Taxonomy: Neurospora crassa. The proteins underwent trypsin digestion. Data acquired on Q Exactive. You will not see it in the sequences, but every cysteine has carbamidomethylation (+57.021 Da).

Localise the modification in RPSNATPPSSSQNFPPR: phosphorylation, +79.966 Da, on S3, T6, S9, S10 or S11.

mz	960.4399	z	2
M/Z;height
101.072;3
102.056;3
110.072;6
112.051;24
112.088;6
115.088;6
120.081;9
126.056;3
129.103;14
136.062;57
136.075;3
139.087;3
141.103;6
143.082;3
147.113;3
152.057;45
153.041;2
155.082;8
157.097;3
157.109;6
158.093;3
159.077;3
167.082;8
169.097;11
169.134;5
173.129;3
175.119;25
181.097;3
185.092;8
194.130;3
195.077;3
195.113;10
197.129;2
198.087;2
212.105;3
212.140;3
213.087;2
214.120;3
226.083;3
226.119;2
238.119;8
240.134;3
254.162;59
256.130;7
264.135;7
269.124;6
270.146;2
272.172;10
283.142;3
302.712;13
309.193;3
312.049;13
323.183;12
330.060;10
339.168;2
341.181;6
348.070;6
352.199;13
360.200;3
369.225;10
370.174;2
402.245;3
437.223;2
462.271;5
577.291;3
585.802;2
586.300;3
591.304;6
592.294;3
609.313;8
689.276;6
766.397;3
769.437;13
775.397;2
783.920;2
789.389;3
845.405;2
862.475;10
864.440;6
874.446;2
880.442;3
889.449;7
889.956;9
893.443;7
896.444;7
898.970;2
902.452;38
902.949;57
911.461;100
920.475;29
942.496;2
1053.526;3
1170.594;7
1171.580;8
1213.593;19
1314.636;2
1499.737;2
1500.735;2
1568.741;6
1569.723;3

S3 is the site: RPS[Phospho]NATPPSSSQNFPPR. The observation of y12 at 1314.636 and y14 at 1499.737 is consistent with S3 and inconsistent with T6. y11 at 1213.593, y12 at 1314.636 and y14 at 1499.737 can be matched with the modification on S3, but not with it on S9. Take y11 at 1213.593, y12 at 1314.636 and y14 at 1499.737: this evidence fits S3 and not S10.

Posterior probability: 95%
Ions assigned: 911.461 precursor-H3PO4(2+), 254.162 b2, 175.119 y1, 1213.593 y11, 352.199 y3-NH3, 323.183 b3-H3PO4, 369.225 y3, 272.172 y2, 120.081 immonium F, 609.313 b6-H3PO4, 1568.741 y15-H3PO4, 689.276 b6-H2O, 112.088 immonium R-NH3, 157.109 y1-H2O, 101.072 immonium Q, 158.093 y1-NH3, 1314.636 y12, 1500.735 y14 M+1, 437.223 b4-H3PO4, 270.146 int(ATP), 1499.737 y14